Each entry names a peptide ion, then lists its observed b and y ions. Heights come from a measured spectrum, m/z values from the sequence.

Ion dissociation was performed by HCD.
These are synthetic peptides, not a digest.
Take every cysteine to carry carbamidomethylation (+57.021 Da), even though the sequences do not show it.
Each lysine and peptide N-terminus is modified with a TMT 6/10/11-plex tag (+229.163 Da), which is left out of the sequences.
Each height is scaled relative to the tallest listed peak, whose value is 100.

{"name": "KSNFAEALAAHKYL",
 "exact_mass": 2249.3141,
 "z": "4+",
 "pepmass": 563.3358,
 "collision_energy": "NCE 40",
 "mz": [294.218,295.165,394.755,395.245,430.763,466.282,468.289,503.808,533.640,568.329,603.848,652.423,658.382,660.390,695.908,731.427,731.916,788.503,789.482,860.519,931.556,1135.651,1206.688],
 "h": [1,2,7,12,2,1,10,15,2,74,100,24,1,46,34,11,9,1,10,5,3,1,2],
 "ann": ["b1²⁺","y2","b3²⁺","y4²⁺","y5²⁺","y6²⁺","b4²⁺","b5²⁺","b11³⁺","b6²⁺","b7²⁺","y3","y10²⁺","b8²⁺","b9²⁺","b10²⁺","y11²⁺","b3","y4","y5","y6","b6","b7"]}

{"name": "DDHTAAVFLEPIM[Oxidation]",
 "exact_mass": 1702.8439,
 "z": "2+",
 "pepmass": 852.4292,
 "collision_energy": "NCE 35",
 "mz": [166.053,279.137,345.197,376.190,420.706,460.224,470.240,505.233,543.775,597.283,600.317,698.331,769.368,840.405,939.473,1086.542,1199.626,1328.668],
 "h": [57,38,9,100,98,30,52,3,15,15,3,13,23,46,33,20,8,6],
 "ann": ["y1","y2","b1","y3","b6²⁺","b2","b7²⁺","y4","b8²⁺","b3","b9²⁺","b4","b5","b6","b7","b8","b9","b10"]}

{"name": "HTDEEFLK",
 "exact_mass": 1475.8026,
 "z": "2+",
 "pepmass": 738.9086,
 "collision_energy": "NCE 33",
 "mz": [367.229,376.276,468.277,489.360,583.304,636.428,712.346,765.471,841.389,894.513,988.457,1009.540,1101.541,1110.588],
 "h": [70,84,17,19,100,57,19,36,43,78,41,44,22,89],
 "ann": ["b1","y1","b2","y2","b3","y3","b4","y4","b5","y5","b6","y6","b7","y7"]}

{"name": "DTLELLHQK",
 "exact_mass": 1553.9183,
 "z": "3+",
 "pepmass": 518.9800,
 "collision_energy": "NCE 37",
 "mz": [321.200,345.197,376.276,377.742,434.284,446.245,504.334,526.303,559.329,590.332,605.871,641.393,688.371,754.477,801.456,867.561,914.540],
 "h": [49,5,44,4,2,11,83,4,21,2,1,41,100,7,75,2,35],
 "ann": ["y3²⁺","b1","y1","y4²⁺","y5²⁺","b2","y2","b7²⁺","b3","b8²⁺","y8²⁺","y3","b4","y4","b5","y5","b6"]}

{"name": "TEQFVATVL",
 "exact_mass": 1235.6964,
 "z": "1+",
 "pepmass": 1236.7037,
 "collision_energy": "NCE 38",
 "mz": [331.218,460.260,588.319,735.387,834.456,905.493,1006.541],
 "h": [22,53,100,82,41,26,8],
 "ann": ["b1","b2","b3","b4","b5","b6","b7"]}

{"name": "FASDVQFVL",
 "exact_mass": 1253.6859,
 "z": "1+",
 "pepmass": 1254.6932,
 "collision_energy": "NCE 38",
 "mz": [377.239,448.276,535.308,650.335,749.403,877.462,1024.530],
 "h": [25,16,9,100,19,24,5],
 "ann": ["b1","b2","b3","b4","b5","b6","b7"]}

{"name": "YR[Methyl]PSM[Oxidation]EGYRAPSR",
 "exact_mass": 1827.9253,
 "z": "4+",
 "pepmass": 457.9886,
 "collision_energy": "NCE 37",
 "mz": [175.119,180.106,215.624,262.151,282.179,293.675,359.204,374.221,375.206,393.234,403.717,422.868,430.241,447.739,467.238,468.238,479.574,512.260,540.771,541.756,552.279,585.272,622.303,633.798],
 "h": [58,19,3,14,29,11,100,8,5,27,89,5,88,9,19,33,2,11,18,6,6,4,8,5],
 "ann": ["y1","y3²⁺","y4²⁺","y2","b2²⁺","y5²⁺","y3","b4²⁺","y6²⁺","b1","y7²⁺","y11³⁺","y4","b5²⁺","b9³⁺","y8²⁺","y12³⁺","b6²⁺","b7²⁺","y9²⁺","b12³⁺","y10²⁺","b8²⁺","y11²⁺"]}

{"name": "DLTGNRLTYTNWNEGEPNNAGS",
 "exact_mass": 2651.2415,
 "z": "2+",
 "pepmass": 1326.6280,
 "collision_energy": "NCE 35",
 "mz": [345.197,348.151,458.281,462.194,559.247,559.329,616.350,730.393,739.894,745.311,832.933,886.494,889.955,954.476,982.987,999.578,1047.508,1096.035,1100.626,1153.056,1210.077,1245.596,1263.689,1274.107,1364.737,1478.780,1664.859,1778.902,1907.945],
 "h": [68,7,20,5,100,14,5,6,21,4,12,15,33,38,37,8,87,7,13,17,27,17,7,6,7,13,3,5,6],
 "ann": ["b1","y4","b2","y5","y6","b3","b4","b5","b11²⁺","y8","b12²⁺","b6","b13²⁺","b14²⁺","b15²⁺","b7","b16²⁺","b17²⁺","b8","b18²⁺","b19²⁺","b20²⁺","b9","b21²⁺","b10","b11","b12","b13","b14"]}

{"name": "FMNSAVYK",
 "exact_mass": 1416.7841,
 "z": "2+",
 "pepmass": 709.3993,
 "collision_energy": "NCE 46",
 "mz": [376.276,377.239,508.279,539.339,622.322,638.407,709.354,780.391,796.477,879.460,910.520,1041.560],
 "h": [51,100,42,47,58,15,72,42,5,9,3,2],
 "ann": ["y1","b1","b2","y2","b3","y3","b4","b5","y5","b6","y6","y7"]}

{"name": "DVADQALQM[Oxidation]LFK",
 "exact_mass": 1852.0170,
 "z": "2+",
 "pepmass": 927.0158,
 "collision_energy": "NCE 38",
 "mz": [345.197,376.276,444.266,515.303,523.344,630.330,636.428,758.388,783.464,829.425,911.522,942.509,1024.606,1070.568,1095.643,1217.603,1223.702],
 "h": [99,77,47,30,45,100,22,33,3,40,3,22,2,14,1,1,1],
 "ann": ["b1","y1","b2","b3","y2","b4","y3","b5","y4","b6","y5","b7","y6","b8","y7","b9","y8"]}

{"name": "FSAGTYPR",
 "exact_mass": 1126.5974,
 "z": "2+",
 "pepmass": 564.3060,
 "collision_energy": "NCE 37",
 "mz": [175.119,272.172,377.239,435.235,464.271,535.308,592.329,593.304,664.341,693.377,751.373,856.440],
 "h": [34,31,31,9,18,17,34,15,15,100,48,48],
 "ann": ["y1","y2","b1","y3","b2","b3","b4","y5","y6","b5","y7","b6"]}

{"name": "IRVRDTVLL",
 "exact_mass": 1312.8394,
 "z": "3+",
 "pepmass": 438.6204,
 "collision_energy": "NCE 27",
 "mz": [132.102,245.186,250.181,377.766,435.280,445.302,485.803,486.303,535.338,591.880],
 "h": [53,39,5,5,74,8,16,8,64,100],
 "ann": ["y1","y2","b2²⁺","b4²⁺","b5²⁺","y4","b6²⁺","y8²⁺","b7²⁺","b8²⁺"]}

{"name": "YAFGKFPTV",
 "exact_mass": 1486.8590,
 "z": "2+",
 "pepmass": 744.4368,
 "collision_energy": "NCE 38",
 "mz": [219.134,316.187,393.234,463.255,464.271,513.313,586.847,611.339,635.373,668.361,685.897,820.513,877.534,1024.603,1025.618,1095.640,1172.687],
 "h": [14,34,100,13,75,78,82,29,5,14,22,5,20,15,17,17,4],
 "ann": ["y2","y3","b1","y4","b2","b5²⁺","b6²⁺","b3","b7²⁺","b4","b8²⁺","y5","y6","y7","b5","y8","b6"]}

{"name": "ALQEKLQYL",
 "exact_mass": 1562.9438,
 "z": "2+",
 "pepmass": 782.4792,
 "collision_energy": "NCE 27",
 "mz": [295.165,301.207,414.291,423.224,514.829,542.350,571.371,635.400,671.393,716.932,893.566,1022.608,1141.734,1150.667,1263.751],
 "h": [3,14,13,2,14,8,25,97,9,100,9,5,4,7,8],
 "ann": ["y2","b1","b2","y3","b5²⁺","b3","b6²⁺","b7²⁺","b4","b8²⁺","y5","y6","b6","y7","y8"]}